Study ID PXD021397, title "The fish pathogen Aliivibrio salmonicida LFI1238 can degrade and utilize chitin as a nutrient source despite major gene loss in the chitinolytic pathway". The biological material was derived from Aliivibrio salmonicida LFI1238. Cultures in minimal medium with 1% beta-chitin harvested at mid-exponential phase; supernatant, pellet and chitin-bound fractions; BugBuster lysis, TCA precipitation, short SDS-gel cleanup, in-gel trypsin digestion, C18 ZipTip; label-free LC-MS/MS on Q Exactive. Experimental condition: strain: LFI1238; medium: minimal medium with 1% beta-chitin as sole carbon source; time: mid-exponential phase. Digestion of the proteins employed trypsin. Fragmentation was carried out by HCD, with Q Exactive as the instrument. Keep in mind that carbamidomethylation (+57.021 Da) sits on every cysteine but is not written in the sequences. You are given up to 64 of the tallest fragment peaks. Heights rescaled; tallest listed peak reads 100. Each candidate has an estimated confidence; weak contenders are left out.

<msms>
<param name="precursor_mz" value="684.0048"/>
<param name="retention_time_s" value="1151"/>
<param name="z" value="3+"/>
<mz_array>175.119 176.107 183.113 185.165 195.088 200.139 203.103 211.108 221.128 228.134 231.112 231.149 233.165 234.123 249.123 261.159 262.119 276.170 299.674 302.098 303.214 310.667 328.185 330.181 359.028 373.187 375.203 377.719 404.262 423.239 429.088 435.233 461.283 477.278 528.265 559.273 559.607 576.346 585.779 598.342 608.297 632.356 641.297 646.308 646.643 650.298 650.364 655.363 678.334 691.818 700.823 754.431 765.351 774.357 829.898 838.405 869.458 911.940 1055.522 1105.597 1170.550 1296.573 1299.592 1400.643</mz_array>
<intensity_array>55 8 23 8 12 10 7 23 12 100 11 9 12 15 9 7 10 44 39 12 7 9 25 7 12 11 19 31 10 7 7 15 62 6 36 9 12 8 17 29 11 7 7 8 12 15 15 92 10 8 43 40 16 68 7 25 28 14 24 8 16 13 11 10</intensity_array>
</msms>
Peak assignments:
b2	228.134
y6	655.363
y14++	774.357
y4	461.283
y1	175.119
internal FK	276.170
y13++	700.823
y7	754.431
y5++	299.674
y10++	528.265
y7++	377.719
y5	598.342
y8	869.458
y6++	328.185
y15++	838.405
y10	1055.522
b2-NH3	211.108
b3	375.203
y11++	585.779
y14-H2O++	765.351
y11	1170.550
internal NF-CO	234.123
b5	650.364
y8++	435.233
y12++	650.298
y16++	911.940
b11	1296.573
internal EDG	302.098
internal GH	195.088
internal FT-CO	221.128
y17+++ M+1	646.643
y15+++ M+1	559.607
y16+++	608.297
y12	1299.592
internal FT-H2O	231.112
internal NF	262.119
y13	1400.643
a2	200.139
prec-NH3+++	678.334
y3	404.262
y15+++	559.273
internal FT	249.123
y17+++	646.308
y13-H2O++	691.818
internal FKF	423.239
y2	303.214
y12-H2O++	641.297
y15-NH3++	829.898
b5-H2O	632.356
Peptide call: LNFKFTEDGEDVGHGTKR 0.99
Mods: none
Chemical formula: C89H136N26O30
Monoisotopic mass: 2048.9916 Da
Bonds covered: 16 of 17
Protein match: DUF3581 domain-containing protein (VSAL_I1766, B6EN40)
Organism: Aliivibrio salmonicida
Observed mass: 2048.993 Da
Residues the ladder does not order: G9-E10